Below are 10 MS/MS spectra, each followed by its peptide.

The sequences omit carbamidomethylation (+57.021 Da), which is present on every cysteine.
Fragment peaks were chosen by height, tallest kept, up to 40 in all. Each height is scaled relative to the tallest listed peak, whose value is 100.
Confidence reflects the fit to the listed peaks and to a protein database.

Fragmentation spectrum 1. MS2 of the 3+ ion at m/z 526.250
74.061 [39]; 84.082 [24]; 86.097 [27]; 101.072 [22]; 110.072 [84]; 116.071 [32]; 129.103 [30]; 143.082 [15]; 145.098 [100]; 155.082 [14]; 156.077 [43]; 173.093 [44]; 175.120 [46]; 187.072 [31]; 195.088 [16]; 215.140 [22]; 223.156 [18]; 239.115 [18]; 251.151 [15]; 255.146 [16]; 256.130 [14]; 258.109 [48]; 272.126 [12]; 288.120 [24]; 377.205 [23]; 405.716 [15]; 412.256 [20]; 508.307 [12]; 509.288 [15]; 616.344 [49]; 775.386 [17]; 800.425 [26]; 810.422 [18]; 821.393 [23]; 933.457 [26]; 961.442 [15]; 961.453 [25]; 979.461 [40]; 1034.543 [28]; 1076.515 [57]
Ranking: {"TADAAAPGTPGREEHP": "very likely"}
Mods: none
Calculated mass: 1575.7277 Da
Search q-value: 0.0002
Source protein: Shikimate kinase (aroK, A0ABY3ZAC2)
Species: Streptomyces rimosus
Fragment assignments: y1 at 116.071, y7 at 821.393, y9 at 979.461, y10 at 1076.515, b2 at 173.093, b3 at 288.120, y9-H2O at 961.453, b2-H2O at 155.082, a1 at 74.061, a2 at 145.098, int(AA) at 143.082, int(AD) at 187.072, int(PGT) at 256.130, int(ADA) at 258.109, immonium H at 110.072

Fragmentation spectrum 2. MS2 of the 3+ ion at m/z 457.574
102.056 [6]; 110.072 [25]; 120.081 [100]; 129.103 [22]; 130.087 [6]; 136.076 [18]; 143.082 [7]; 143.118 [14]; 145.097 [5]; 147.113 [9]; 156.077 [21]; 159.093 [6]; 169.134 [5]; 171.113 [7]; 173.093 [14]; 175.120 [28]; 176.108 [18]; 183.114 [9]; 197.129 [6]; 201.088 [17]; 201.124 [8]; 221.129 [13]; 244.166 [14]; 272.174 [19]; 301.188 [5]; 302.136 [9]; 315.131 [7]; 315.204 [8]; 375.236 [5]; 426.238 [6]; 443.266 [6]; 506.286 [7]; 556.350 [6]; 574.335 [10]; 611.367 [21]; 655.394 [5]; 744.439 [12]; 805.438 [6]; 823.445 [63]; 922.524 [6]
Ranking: {"FTAEVPDHVTVR": "very likely"}
Mods: none
Calculated mass: 1369.6990 Da
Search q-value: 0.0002
Source protein: WYL domain-containing protein (SRIMR7_33455, A0ABY3ZBB4)
Species: Streptomyces rimosus
Fragment assignments: y1 at 175.120, y3 at 375.236, y5 at 611.367, y7 at 823.445, y7-H2O at 805.438, a2 at 221.129, int(TA-CO) at 145.097, int(VP-CO) at 169.134, int(TA) at 173.093, int(VT-H2O) at 183.114, int(VP) at 197.129, int(AE) at 201.088, int(VT) at 201.124, int(TAE) at 302.136, immonium E at 102.056, immonium H at 110.072, immonium F at 120.081

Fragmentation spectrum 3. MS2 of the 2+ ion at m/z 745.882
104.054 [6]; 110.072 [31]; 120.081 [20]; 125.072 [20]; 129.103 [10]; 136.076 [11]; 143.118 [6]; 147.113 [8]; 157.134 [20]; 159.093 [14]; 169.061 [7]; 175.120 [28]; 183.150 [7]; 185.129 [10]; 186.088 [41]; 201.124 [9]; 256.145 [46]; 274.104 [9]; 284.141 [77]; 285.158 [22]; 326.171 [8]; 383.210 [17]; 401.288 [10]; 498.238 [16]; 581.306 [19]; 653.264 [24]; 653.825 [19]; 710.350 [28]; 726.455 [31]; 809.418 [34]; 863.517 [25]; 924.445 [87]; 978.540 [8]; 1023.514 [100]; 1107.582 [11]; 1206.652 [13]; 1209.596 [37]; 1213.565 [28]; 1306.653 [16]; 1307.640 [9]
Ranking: {"ALPWVDVESGVYR": "near certain"}
Mods: none
Calculated mass: 1489.7565 Da
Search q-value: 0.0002
Source protein: Major membrane protein I (mmpI4, A0ABY3Z6T5)
Species: Streptomyces rimosus
Fragment assignments: y1 at 175.120, y5 at 581.306, y6 at 710.350, y7 at 809.418, y8 at 924.445, y9 at 1023.514, y10 at 1209.596, y11 at 1306.653, y11++ at 653.825, b2 at 185.129, a2 at 157.134, int(PW-CO) at 256.145, int(ESG) at 274.104, int(PW) at 284.141, int(PWV) at 383.210, int(PWVD) at 498.238, immonium Y at 136.076, immonium W at 159.093

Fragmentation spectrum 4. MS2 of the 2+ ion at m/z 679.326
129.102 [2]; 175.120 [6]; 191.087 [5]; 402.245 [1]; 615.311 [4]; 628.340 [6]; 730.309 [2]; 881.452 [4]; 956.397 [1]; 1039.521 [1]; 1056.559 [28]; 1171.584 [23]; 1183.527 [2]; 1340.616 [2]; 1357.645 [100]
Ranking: {"ADDGTGGRPEVQR": "very likely"}
Mods: none
Calculated mass: 1356.6382 Da
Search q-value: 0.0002
Source protein: Flavin-dependent monooxygenase (hpxO4, A0ABY3Z6R4)
Species: Streptomyces rimosus
Fragment assignments: y1 at 175.120, y3 at 402.245, y5 at 628.340, y10 at 1056.559, y11 at 1171.584, b8 at 730.309, b10 at 956.397, b12 at 1183.527, y8-NH3 at 881.452, y10-NH3 at 1039.521, prec at 1357.645

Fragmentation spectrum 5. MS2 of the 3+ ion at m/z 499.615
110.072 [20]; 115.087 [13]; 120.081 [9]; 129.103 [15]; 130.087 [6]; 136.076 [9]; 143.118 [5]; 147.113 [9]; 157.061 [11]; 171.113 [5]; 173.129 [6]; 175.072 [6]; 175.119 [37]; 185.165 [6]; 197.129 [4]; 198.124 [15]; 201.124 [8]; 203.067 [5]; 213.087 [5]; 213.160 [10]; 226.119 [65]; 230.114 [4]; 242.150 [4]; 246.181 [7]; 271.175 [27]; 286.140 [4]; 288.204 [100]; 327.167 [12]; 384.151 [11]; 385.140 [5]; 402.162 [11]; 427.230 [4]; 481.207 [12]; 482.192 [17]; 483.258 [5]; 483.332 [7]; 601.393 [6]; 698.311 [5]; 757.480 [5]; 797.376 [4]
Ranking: {"SDSLHSAVVEIIVK": "very likely"}
Mods: none
Calculated mass: 1495.8246 Da
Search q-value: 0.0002
Source protein: FeS cluster assembly protein SufB (sufB, A0ABY3Z8R3)
Species: Streptomyces rimosus
Fragment assignments: y1 at 147.113, y2 at 246.181, y5 at 601.393, b2 at 203.067, b7 at 698.311, b8 at 797.376, y1-H2O at 129.103, y1-NH3 at 130.087, a2 at 175.072, immonium H at 110.072

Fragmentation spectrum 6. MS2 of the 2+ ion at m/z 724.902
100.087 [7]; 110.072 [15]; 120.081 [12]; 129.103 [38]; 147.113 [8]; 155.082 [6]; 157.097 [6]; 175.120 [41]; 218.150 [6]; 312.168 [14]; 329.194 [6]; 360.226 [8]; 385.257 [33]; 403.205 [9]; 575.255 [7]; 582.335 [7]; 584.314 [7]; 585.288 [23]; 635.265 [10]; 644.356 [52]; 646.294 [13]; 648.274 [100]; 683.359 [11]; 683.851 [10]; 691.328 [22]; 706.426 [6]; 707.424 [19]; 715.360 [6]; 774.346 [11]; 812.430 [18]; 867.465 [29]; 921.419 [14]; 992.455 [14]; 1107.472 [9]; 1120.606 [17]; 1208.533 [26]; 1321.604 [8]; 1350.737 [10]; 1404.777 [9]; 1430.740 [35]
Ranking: {"LTGPGRPSVPSAPGR": "very likely"}
Mods: none
Calculated mass: 1447.7896 Da
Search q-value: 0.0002
Source protein: ADP-heptose--LPS heptosyltransferase 2 (rfaF, A0ABY3YXF3)
Species: Streptomyces rimosus
Fragment assignments: y1 at 175.120, y3 at 329.194, y6 at 584.314, y9 at 867.465, b6 at 582.335, b12 at 1120.606, y3-NH3 at 312.168

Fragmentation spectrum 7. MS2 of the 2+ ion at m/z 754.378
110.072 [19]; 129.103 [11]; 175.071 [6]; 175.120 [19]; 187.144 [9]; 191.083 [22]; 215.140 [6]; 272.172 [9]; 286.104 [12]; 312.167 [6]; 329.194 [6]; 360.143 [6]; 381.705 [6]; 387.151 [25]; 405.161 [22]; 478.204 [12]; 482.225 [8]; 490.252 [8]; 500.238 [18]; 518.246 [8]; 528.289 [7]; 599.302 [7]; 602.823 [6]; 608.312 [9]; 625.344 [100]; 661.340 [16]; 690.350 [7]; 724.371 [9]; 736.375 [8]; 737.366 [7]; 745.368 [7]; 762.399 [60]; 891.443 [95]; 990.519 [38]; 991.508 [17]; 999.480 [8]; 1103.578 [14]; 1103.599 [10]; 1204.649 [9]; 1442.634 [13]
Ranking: {"SSETLVEHPAQGPR": "near certain"}
Mods: none
Calculated mass: 1506.7427 Da
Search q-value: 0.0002
Source protein: ATP-binding protein (SRIMR7_26645, A0ABY3Z5Y7)
Species: Streptomyces rimosus
Fragment assignments: y1 at 175.120, y2 at 272.172, y3 at 329.194, y5 at 528.289, y6 at 625.344, y7 at 762.399, y7++ at 381.705, y8 at 891.443, y9 at 990.519, y10 at 1103.599, y11 at 1204.649, y11++ at 602.823, b2 at 175.071, b4 at 405.161, b5 at 518.246, y3-NH3 at 312.167, y6-NH3 at 608.312, b3-H2O at 286.104, b4-H2O at 387.151, b5-H2O at 500.238, b6-H2O at 599.302, a5 at 490.252, prec-H2O++ at 745.368, int(TL-CO) at 187.144, int(TL) at 215.140, immonium H at 110.072

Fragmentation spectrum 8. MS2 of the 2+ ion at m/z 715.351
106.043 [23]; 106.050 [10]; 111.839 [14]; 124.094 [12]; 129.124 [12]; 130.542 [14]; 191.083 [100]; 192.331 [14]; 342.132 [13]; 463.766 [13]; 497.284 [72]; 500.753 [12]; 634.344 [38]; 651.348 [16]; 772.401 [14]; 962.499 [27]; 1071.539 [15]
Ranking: {"TEQATGAHHPQPR": "very likely"}
Mods: none
Calculated mass: 1428.6858 Da
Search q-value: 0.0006
Source protein: Acetolactate synthase (ilvB2, A0ABY3YXL5)
Species: Streptomyces rimosus
Fragment assignments: y4 at 497.284, y5 at 634.344, y9++ at 500.753, y10 at 1071.539, b3-NH3 at 342.132

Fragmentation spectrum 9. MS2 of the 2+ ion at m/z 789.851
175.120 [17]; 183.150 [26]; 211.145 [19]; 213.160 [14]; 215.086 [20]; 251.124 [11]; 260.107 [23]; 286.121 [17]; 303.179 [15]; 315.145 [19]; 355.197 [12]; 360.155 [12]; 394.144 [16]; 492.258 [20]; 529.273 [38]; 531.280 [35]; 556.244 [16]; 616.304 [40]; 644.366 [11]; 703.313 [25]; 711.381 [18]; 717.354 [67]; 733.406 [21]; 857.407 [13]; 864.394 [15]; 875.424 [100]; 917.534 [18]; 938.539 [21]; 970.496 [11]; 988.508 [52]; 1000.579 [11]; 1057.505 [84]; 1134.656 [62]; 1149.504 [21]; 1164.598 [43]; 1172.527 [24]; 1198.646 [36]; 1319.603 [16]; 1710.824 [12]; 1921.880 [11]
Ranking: {"GAMFDPSAVFYMDK": "very likely"}
Mods: none
Calculated mass: 1577.6894 Da
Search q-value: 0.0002
Source protein: Fructose-1,6-bisphosphatase (glpX, A0ABY3YZG8)
Species: Streptomyces rimosus
Fragment assignments: y4 at 556.244, y5 at 703.313, y9 at 1057.505, y10 at 1172.527, y11 at 1319.603, b3 at 260.107

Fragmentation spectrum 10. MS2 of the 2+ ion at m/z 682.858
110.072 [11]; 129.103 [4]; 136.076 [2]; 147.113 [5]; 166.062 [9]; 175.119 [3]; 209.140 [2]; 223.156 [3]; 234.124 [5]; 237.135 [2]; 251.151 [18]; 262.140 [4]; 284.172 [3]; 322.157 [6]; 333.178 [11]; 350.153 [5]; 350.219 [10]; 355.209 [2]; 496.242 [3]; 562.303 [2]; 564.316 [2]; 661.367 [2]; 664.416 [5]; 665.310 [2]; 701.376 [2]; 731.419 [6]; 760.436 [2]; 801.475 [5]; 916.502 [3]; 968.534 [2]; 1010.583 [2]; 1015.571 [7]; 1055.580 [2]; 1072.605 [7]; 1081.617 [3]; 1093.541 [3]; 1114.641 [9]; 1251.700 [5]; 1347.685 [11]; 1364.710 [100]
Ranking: {"YEANRPSFKPR": "very likely"}
Mods: none
Calculated mass: 1363.6997 Da
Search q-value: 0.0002
Source protein: 3-isopropylmalate dehydratase small subunit (leuD2, A0ABY3YZF8)
Species: Streptomyces rimosus
Fragment assignments: y1 at 175.119, y6 at 731.419, y9 at 1072.605, b9 at 1093.541, y9-NH3 at 1055.580, prec at 1364.710, immonium Y at 136.076

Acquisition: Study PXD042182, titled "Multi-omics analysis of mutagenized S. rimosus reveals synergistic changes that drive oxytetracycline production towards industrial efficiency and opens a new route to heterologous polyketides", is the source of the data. The sample comes from Streptomyces rimosus subsp. rimosus. Multi-omics comparison of wild-type Streptomyces rimosus with a classical-mutagenesis oxytetracycline hyperproducer, and a derivative in which the oxytetracycline cluster was deleted, grown in mannitol minimal medium. Label-free proteomes were taken during the oxytetracycline production phase (24 h) in biological triplicates. The runs here are MaxQuant peak-list partitions that each contain spectra from all samples. Proteins were proteolysed with trypsin. Mass spectrometer used: Q Exactive HF. Fragment m/z values are singly charged equivalents where a charge could be assigned, and as recorded otherwise.